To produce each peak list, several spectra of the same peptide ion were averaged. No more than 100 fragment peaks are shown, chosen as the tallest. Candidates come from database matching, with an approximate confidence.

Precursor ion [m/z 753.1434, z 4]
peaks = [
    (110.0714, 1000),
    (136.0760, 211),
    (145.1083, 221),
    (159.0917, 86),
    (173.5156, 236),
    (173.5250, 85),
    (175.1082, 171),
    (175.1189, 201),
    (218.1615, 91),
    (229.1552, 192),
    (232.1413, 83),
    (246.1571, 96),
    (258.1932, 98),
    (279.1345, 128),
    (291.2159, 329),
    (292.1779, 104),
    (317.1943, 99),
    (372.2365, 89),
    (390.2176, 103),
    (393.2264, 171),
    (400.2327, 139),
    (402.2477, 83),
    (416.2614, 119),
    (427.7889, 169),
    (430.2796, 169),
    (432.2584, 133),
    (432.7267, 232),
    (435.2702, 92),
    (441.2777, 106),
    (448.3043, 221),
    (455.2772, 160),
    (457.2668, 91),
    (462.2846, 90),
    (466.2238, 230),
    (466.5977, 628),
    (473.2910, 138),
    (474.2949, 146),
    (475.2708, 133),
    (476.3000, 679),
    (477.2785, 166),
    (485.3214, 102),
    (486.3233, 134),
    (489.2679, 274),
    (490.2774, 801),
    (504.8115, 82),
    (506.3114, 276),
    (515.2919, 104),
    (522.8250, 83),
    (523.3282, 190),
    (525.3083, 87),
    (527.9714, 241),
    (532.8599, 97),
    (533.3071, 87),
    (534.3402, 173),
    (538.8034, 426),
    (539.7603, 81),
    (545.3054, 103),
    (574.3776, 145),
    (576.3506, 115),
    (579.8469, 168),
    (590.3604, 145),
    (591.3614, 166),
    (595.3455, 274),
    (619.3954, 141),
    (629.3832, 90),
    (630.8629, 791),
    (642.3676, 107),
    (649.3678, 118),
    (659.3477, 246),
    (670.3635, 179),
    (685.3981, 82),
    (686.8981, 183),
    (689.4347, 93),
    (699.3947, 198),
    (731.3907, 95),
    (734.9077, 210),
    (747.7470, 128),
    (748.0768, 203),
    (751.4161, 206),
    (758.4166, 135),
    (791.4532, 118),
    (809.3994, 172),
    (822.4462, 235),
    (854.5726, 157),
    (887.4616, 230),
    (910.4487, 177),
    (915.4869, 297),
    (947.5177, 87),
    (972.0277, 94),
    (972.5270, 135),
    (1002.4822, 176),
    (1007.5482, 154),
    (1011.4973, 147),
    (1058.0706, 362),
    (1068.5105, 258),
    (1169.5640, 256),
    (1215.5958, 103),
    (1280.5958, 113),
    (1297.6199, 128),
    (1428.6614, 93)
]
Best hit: [iTRAQ4plex]-SSITHHGIVIAHALMQTGTTC[Carbamidomethyl]DVFLR
Confidence: 0.99
Modifications: an iTRAQ 4-plex tag on the N-terminus and carbamidomethylation on C21
Share of listed intensity explained: 44%
Cleavages seen: 22 of 25
Interpreted peaks: 110.0714 imm(H), 490.2774 b_13 3+, 630.8629 b_11 2+, 466.5977 b_12 3+, 538.8034 b_9 2+, 489.2679 b_8 2+, 595.3455 b_10 2+, 1068.5105 y_9, 1169.5640 y_10, 527.9714 b_14 3+, 432.7267 b_7 2+, 145.1083 tag ion, 734.9077 b_13 2+, 175.1189 y_1, 699.3947 b_12 2+, 670.3635 b_5, 910.4487 y_7, 534.3402 y_4, 809.3994 y_6, 393.2264 int. IAHA, 1011.4973 y_8, 432.2584 b_3, 1297.6199 y_11, 649.3678 y_5, 791.4532 b_14 2+, 1280.5958 y_11-NH3, 642.3676 a_5, 515.2919 b_4-H2O, 1428.6614 y_12, 435.2702 y_3, 533.3071 b_4, 232.1413 b_1

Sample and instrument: The sample comes from Plasmodium falciparum. Precursors were fragmented using HCD.